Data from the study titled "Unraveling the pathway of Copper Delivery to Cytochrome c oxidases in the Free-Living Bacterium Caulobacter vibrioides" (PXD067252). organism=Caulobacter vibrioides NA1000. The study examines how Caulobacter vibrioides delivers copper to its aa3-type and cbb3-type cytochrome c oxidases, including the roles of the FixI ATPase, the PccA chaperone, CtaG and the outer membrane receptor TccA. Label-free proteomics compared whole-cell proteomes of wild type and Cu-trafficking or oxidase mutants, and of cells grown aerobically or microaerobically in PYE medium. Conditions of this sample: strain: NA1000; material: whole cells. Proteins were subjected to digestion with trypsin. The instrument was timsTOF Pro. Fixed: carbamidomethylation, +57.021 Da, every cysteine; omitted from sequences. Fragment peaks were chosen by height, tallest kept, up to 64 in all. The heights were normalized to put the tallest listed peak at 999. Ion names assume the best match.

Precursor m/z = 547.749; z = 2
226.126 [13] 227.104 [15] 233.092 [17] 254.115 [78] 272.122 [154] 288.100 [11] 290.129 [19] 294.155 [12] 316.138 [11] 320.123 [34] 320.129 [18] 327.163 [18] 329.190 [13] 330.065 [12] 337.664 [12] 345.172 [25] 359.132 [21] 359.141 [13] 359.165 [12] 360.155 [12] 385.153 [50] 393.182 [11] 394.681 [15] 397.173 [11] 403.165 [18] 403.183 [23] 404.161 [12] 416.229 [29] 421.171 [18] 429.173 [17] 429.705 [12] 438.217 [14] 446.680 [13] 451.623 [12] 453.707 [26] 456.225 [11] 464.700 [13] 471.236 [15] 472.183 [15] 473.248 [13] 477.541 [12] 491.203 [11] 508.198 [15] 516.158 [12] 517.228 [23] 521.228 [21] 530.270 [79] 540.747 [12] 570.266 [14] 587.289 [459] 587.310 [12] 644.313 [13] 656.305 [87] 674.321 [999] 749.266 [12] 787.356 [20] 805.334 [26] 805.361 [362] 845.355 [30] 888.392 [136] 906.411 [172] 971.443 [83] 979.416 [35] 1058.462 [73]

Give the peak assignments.
674.321 [y8+]; 587.289 [y7+]; 805.361 [y9+]; 906.411 [y10+]; 272.122 [b3-H2O+]; 888.392 [y10-H2O+]; 656.305 [y8-H2O+]; 530.270 [y6+]; 416.229 [y4+]; 453.707 [y10++]; 403.183 [y9++]; 787.356 [y9-H2O+]; 421.171 [b4+]; 320.129 [internal-TMS]; 403.165 [b4-H2O+]; 508.198 [b5+]; 570.266 [y7-NH3+]; 329.190 [y3+]; 473.248 [y5+]; 337.664 [y8++]; 393.182 [a4+]; 456.225 [y5-NH3+]

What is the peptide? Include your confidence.
#1 STTMSGGGSGPR, probability 99%

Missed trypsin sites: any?
No missed cleavages.

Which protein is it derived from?
Lipoprotein (CCNA_01344, A0A0H3C7V0), residues 99 to 110.

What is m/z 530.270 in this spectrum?
m/z 530.270 is y6+: the last 6 residues (GGSGPR), charge 1+.